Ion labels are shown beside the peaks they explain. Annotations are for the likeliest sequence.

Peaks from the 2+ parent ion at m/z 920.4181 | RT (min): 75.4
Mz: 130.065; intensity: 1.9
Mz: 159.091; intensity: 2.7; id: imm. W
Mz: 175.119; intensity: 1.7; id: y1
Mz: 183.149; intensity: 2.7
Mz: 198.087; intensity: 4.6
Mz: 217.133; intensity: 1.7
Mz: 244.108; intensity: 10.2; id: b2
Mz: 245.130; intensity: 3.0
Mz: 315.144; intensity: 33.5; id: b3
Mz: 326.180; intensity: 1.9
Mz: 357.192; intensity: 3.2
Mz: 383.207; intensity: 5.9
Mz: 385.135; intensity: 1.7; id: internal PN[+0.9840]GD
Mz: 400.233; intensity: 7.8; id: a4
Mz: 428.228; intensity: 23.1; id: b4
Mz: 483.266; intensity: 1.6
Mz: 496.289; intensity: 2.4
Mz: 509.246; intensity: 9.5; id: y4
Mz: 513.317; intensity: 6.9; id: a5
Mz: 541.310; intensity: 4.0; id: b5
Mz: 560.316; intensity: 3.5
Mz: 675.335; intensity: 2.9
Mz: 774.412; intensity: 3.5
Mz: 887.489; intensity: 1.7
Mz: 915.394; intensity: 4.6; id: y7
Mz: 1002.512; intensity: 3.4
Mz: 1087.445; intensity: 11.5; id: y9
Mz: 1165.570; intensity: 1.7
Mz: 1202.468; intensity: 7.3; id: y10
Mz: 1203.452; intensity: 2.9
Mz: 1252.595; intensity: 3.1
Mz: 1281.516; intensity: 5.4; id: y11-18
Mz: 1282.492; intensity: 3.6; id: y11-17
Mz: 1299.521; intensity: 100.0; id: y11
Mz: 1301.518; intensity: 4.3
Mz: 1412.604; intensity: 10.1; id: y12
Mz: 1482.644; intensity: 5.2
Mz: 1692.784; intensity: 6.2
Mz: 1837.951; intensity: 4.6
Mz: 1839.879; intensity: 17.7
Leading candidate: GWAILPN[+0.9840]GDQYDGNYR
Chance of being right: 99%
Modifications: deamidation on N7; Share of listed intensity explained: 73%; Cleavages seen: 9 of 15; Species: Drosophila melanogaster; Order taken from the database: G1-W2, G8-D9, Q10-D12, G13-Y15

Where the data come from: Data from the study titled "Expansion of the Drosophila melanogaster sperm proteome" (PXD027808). Organism: Drosophila melanogaster. Sample details: strain: w1118; material: sperm from seminal vesicles; time: 7 days old; medium: cornmeal medium. Protein digestion was performed with trypsin. Acquired on Q Exactive.